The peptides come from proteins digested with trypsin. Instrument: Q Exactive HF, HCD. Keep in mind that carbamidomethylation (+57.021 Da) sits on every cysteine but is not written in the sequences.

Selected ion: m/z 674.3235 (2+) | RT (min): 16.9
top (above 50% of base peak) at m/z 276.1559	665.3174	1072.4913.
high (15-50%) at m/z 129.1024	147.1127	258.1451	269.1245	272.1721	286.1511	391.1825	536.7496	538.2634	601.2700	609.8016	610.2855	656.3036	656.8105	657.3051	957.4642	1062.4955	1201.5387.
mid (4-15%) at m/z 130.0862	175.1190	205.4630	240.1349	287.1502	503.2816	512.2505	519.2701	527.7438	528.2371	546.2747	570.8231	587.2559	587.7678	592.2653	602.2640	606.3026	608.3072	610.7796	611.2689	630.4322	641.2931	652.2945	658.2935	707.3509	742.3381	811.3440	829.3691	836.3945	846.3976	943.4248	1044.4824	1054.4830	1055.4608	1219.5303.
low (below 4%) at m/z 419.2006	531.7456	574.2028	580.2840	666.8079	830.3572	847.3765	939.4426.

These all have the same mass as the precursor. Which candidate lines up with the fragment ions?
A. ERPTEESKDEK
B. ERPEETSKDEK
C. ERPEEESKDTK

B

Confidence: high, 99%
Assigned peaks: y1-H2O = 129.1024 | y1-NH3 = 130.0862 | y1 = 147.1127 | y2-H2O = 258.1451 | b2-NH3 = 269.1245 | y2 = 276.1559 | b2 = 286.1511 | y3 = 391.1825 | b4 = 512.2505 | b9-H2O++ = 527.7438 | b9-NH3++ = 528.2371 | y9++ = 531.7456 | b9++ = 536.7496 | b10-H2O++ = 592.2653 | b10++ = 601.2700 | y10++ = 609.8016 | b5 = 641.2931 | precursor-H2O++ = 665.3174 | y6 = 707.3509 | b6 = 742.3381 | b7 = 829.3691 | y7 = 836.3945 | b8 = 957.4642 | y9-H2O = 1044.4824 | b9-H2O = 1054.4830 | b9-NH3 = 1055.4608 | y9 = 1062.4955 | b9 = 1072.4913 | b10 = 1201.5387